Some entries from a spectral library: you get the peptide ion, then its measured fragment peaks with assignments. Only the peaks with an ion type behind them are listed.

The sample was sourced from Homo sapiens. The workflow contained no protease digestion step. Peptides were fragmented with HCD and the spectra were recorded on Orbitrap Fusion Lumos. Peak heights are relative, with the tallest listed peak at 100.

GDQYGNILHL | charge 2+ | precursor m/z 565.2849
110.071	25	imm H
132.102	25	y1+
136.076	44	imm Y
145.061	18	a2+
173.056	28	b2+
251.151	23	y2-H2O+
269.161	93	y2+
273.120	7	a3+
284.087	7	b3-NH3+
301.114	36	b3+
382.245	32	y3+
495.331	9	y4+
556.279	7	precursor-H2O++
609.371	13	y5+
666.394	100	y6+
829.457	61	y7+
940.489	21	y8-NH3+
Estimated probability: 99%

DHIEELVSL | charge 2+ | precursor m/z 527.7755
132.102	31	y1+
159.113	3	int VS-CO
187.108	11	int VS
201.124	14	y2-H2O+
219.134	91	y2+
243.134	3	int IE
251.150	3	int HI
253.093	17	b2+
366.177	21	b3+
369.178	4	b6++
372.177	3	int IEE
462.229	4	b8++
495.221	12	b4+
509.238	3	int HIEE
596.270	3	a5+
606.252	6	b5-H2O+
624.263	65	b5+
709.353	14	a6+
719.338	6	b6-H2O+
737.347	100	b6+
808.421	7	a7+
818.405	3	b7-H2O+
836.416	32	b7+
905.437	9	b8-H2O+
923.448	6	b8+
Estimated probability: 99%

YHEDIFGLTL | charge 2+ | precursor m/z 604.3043
110.072	7	imm H
114.091	11	y1-H2O+
120.081	75	imm F
132.102	20	y1+
136.076	10	imm Y
215.139	25	y2-H2O+
233.150	84	y2+
301.129	20	b2+
430.173	15	b3+
545.198	20	b4+
595.301	11	precursor-H2O++
630.289	13	a5+
658.283	24	b5+
805.353	18	b6+
862.374	100	b7+
947.465	24	a8+
975.459	55	b8+
Estimated probability: 99%